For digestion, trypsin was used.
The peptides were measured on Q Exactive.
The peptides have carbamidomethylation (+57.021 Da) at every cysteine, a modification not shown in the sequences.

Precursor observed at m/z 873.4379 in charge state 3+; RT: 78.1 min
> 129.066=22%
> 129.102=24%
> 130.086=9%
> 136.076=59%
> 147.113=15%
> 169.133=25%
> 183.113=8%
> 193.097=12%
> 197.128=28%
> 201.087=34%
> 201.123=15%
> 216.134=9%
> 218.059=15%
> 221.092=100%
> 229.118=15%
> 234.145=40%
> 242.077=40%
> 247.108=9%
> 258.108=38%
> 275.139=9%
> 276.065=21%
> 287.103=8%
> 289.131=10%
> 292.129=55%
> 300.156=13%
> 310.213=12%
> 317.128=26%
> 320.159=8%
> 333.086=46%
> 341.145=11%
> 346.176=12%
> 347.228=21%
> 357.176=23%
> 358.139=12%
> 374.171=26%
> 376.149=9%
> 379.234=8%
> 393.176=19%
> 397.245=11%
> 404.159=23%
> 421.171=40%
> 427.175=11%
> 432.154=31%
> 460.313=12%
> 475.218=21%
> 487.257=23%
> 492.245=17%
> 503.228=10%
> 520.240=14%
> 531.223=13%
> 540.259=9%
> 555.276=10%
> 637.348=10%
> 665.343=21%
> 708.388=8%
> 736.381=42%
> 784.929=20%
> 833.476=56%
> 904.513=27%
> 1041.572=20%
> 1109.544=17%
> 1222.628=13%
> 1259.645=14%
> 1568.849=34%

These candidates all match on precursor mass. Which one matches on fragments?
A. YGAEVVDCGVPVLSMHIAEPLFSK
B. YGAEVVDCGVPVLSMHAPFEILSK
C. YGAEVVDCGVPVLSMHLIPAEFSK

The peptide is YGAEVVDCGVPVLSMHAPFEILSK (B). Matching b and y ions: 11 for A, 14 for B and 11 for C.

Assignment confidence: 99%
Labelled peaks: y1 (147.113), y2 (234.145), y3 (347.228), y4 (460.313), y7 (833.476), y8 (904.513), y9 (1041.572), y11 (1259.645), y14 (1568.849), y14^2 (784.929), b2 (221.092), b3 (292.129), b4 (421.171), b5 (520.240), y1-18 (129.102), y1-17 (130.086), y2-18 (216.134), a2 (193.097), a4 (393.176), a5 (492.245), internal-GAE (258.108), internal-AEV (300.156), internal-PVL (310.213), internal-CGV (317.128), internal-DCG (333.086), internal-GAEV (357.176), internal-PFE (374.171), internal-PVLS (397.245), internal-SMHA (427.175), internal-VDCG (432.154), internal-PFEI (487.257), internal-PVLSMH (665.343), immonium Y (136.076)